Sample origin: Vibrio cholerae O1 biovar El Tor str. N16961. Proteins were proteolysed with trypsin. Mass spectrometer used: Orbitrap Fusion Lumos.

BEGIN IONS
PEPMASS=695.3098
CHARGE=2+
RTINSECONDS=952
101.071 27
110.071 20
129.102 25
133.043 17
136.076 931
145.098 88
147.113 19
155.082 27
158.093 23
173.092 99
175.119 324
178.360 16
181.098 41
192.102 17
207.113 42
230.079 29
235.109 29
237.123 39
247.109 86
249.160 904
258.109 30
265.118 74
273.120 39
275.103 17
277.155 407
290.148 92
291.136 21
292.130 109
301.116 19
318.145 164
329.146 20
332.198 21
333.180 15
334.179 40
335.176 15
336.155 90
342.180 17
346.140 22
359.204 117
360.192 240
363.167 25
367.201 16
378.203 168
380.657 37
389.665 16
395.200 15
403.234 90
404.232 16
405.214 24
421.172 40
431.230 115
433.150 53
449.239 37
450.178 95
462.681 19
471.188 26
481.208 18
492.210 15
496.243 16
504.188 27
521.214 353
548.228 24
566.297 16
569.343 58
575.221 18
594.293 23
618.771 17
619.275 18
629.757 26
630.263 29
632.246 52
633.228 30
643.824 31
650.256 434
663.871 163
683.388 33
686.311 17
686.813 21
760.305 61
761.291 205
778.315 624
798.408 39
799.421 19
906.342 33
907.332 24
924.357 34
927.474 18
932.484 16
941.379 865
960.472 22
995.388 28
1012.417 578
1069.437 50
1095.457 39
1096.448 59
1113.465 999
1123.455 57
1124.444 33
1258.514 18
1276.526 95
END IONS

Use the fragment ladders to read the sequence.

Neutral precursor mass: 1388.605 Da, from m/z 695.3098 at charge 2+.

From the C-terminus, the y series, with water plus one proton (19.018) as its origin:
y1 175.119: +156.101 = R
y2 290.148: +115.029 = D
y3 450.178: +160.030 = C(+57.02)
y4 521.214: +71.036 = A
y5 650.256: +129.042 = E
y6 778.315: +128.059 = Q
y7 941.379: +163.064 = Y
y8 1012.417: +71.038 = A
y9 1113.465: +101.048 = T
y10 1276.526: +163.061 = Y
Beyond the last y ion, up to the whole peptide (MH+): 113.09 = L/I

b series from the N-terminal end, starting value H+ (1.007):
b2 277.155: +276.148 = perhaps L/I + Y (order unknown)
b3 378.203: +101.048 = T
b4 449.239: +71.036 = A

For the matched peptide, LYTAYQEAC[Carbamidomethyl]DR, the calculated mass is 1388.603 Da. Telling L from I takes more than these masses.

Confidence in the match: almost certain, 99%
Peak identities:
| m/z | ion |
|---|---|
| 1113.465 | y9 |
| 136.076 | Imm-Y |
| 249.160 | a2 |
| 941.379 | y7 |
| 778.315 | y6 |
| 1012.417 | y8 |
| 650.256 | y5 |
| 277.155 | b2 |
| 521.214 | y4 |
| 175.119 | y1 |
| 360.192 | b3-H2O |
| 761.291 | y6-NH3 |
| 378.203 | b3 |
| 318.145 | internal YTA-H2O |
| 431.230 | b4-H2O |
| 292.130 | internal YQ |
| 173.092 | internal TA |
| 1276.526 | y10 |
| 450.178 | y3 |
| 290.148 | y2 |
| 336.155 | internal YTA |
| 145.098 | internal TA-CO |
| 247.109 | internal YT-H2O |
| 265.118 | internal YT |
| 760.305 | y6-H2O |
| 1096.448 | y9-NH3 |
| 433.150 | y3-NH3 |
| 632.246 | y5-H2O |
| 207.113 | internal AY-CO |
| 421.172 | internal YQE |
| 237.123 | internal YT-CO |
| 273.120 | y2-NH3 |
| 1095.457 | y9-H2O |
| 449.239 | b4 |
| 380.657 | y6-H2O 2+ |
| 924.357 | y7-NH3 |
| 633.228 | y5-NH3 |
| 258.109 | internal QE |
| 630.263 | y10-H2O 2+ M+1 |
| 235.109 | internal AY |
| 995.388 | y8-NH3 |
| 155.082 | internal TA-H2O |
| 101.071 | Imm-Q |
| 504.188 | y4-NH3 |
| 629.757 | y10-H2O 2+ |
| 363.167 | internal AYQ |
| 548.228 | y9-H2O 2+ |
| 594.293 | b5-H2O |
| 158.093 | y1-NH3 |
| 329.146 | internal QEA |
| 462.681 | y7-NH3 2+ |
| 1258.514 | y10-H2O |
| 133.043 | Imm-C(cam) |
| 389.665 | y6 2+ |
| 492.210 | internal AYQE |